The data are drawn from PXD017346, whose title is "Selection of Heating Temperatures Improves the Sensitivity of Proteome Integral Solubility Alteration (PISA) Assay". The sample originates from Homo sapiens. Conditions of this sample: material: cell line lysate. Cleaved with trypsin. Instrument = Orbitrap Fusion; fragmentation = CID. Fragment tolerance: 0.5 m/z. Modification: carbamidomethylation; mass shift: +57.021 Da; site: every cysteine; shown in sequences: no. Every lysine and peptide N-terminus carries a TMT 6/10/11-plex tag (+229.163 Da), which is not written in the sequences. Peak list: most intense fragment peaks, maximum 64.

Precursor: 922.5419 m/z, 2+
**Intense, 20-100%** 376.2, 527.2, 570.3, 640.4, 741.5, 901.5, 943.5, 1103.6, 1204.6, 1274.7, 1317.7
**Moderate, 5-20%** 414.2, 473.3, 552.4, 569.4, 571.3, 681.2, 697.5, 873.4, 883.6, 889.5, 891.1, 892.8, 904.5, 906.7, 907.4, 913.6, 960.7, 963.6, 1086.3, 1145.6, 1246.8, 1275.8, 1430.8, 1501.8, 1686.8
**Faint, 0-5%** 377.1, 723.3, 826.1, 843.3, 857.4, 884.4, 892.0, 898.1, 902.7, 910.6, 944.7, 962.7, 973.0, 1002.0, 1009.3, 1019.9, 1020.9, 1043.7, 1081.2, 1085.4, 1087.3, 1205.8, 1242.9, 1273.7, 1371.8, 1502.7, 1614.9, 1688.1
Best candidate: IAILTCPFEPPK
Assignment confidence: near certain, 99%
Molecular formula: C81[13C]8H144N16[15N]2O21S
Calculated monoisotopic mass: 1843.0683 Da
Error: +0.5 ppm
Matched intensity: 76%
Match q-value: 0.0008
Species: Homo sapiens
Measured neutral mass: 1843.069 Da
Order not shown by the fragments: P7-F8
Fragment assignments: b9 (1274.7), y3 (570.3), y6 (943.5), b6 (901.5), y1 (376.2), b4 (640.4), y8 (1204.6), b3 (527.2), y7 (1103.6), b5 (741.5), y9 (1317.7), b2 (414.2), b6-H2O (883.6), y11 (1501.8), y2 (473.3), y10 (1430.8), b8 (1145.6), y3 13C (571.3), a6 (873.4), a9 (1246.8), b9 13C (1275.8), precursor-H2O²⁺ (913.6), y8 13C (1205.8), y6 13C (944.7), y11 13C (1502.7), b10 (1371.8), y1 13C (377.1)